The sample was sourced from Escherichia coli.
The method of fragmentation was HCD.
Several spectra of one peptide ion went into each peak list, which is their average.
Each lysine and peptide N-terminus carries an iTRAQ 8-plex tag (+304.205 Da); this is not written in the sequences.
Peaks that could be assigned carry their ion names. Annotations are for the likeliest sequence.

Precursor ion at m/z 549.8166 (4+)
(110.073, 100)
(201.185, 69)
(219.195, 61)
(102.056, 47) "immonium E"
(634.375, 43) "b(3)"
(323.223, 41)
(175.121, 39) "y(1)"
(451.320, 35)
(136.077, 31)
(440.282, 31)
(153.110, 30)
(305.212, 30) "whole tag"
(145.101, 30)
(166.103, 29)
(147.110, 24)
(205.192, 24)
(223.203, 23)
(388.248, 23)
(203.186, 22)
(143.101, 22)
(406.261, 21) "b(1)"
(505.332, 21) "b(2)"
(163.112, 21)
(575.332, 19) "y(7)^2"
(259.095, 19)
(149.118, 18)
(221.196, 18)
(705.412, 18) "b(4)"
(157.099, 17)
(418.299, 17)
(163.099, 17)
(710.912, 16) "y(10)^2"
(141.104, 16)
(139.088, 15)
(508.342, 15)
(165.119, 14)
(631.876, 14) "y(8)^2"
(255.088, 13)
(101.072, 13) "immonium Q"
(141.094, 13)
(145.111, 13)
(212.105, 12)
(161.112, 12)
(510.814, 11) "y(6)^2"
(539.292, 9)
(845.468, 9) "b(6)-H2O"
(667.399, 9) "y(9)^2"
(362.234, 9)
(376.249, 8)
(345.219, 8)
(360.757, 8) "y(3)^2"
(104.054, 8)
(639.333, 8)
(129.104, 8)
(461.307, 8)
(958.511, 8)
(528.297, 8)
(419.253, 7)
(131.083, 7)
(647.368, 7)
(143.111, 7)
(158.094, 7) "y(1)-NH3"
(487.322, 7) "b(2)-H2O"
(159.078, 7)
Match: TVEAASALEQGDLKR, probability 99%
Mods: only the fixed ones | Formula: C80[13C]14H162N26[15N]2O31 | Matched intensity: 26% | Bonds covered: 11 of 14 | Taxon: Escherichia coli